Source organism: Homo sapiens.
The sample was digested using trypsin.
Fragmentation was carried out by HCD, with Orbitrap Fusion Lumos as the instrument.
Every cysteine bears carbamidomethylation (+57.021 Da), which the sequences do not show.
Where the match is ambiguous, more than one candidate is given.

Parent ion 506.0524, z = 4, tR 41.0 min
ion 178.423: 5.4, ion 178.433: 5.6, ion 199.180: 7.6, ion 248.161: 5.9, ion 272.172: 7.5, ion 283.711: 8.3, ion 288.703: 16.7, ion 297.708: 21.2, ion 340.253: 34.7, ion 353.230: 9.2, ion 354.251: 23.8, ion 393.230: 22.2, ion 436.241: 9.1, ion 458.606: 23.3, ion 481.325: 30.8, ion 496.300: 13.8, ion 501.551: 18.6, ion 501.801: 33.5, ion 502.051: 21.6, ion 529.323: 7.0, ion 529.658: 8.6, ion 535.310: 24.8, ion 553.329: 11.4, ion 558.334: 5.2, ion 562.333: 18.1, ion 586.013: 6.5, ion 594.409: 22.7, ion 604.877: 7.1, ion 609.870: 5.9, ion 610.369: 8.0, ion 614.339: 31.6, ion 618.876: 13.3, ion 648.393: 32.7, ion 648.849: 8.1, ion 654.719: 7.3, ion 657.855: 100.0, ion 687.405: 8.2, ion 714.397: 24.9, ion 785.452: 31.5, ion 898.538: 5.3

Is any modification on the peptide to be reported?
No, nothing to report.

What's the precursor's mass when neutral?
2020.180 Da = 4 × (m/z − 1.00728).

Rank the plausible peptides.
RPVKLLSGGNTLHLVSTTK
Assignment confidence: secure

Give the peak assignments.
{"248.161": "y2+", "288.703": "b5-H2O++", "297.708": "b5++", "353.230": "b3+", "354.251": "b6++", "393.230": "y7++", "436.241": "y4+", "458.606": "b13+++", "481.325": "b4+", "496.300": "b14+++", "501.551": "prec-H2O++++", "501.801": "prec-NH3++++", "502.051": "prec-NH3++++ iso1", "529.323": "b15+++", "529.658": "b15+++ iso1", "535.310": "y5+", "553.329": "b11-H2O++", "558.334": "b16+++", "562.333": "b11++", "594.409": "b5+", "609.870": "b12-H2O++", "610.369": "b12-H2O++ iso1", "614.339": "y12++", "618.876": "b12++", "648.393": "y6+", "648.849": "y13-H2O++", "657.855": "y13++", "687.405": "b13++", "714.397": "y14++", "785.452": "y7+", "898.538": "y8+"}

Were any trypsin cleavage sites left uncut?
missed=1; after K4.